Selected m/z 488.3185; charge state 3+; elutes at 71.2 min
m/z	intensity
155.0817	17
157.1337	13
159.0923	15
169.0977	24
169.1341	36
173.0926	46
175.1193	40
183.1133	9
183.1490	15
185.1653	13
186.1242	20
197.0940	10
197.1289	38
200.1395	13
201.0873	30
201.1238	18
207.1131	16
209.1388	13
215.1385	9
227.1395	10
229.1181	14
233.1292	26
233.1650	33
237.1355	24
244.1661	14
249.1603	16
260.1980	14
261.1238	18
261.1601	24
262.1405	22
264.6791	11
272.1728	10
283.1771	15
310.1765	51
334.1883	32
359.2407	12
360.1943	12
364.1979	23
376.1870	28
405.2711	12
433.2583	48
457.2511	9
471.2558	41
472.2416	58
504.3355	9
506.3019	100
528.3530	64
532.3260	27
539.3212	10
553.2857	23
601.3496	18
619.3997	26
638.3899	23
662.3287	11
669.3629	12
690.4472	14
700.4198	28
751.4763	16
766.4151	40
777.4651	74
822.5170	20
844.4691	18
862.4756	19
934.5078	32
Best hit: KPIEAVLAIPK(+57.02)VK 0.30; KPIEAVLAIPKVK(+57.02) 0.05
Localization is not certain.
Ions assigned (best match): 528.3530 (y4), 619.3997 (y11 2+), 261.1601 (b5-H2O 2+), 638.3899 (b6), 822.5170 (b8), 751.4763 (b7), 264.6791 (y4 2+), 539.3212 (b5)

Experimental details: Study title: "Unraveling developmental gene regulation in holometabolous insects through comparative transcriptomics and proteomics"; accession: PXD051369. This sample is of Bombyx mori origin. Sample details: material: whole animal; time: pupa, day 3 post-pupation; stage: pupa. The peptides result from digestion with trypsin. Acquisition: HCD on Orbitrap Exploris 480.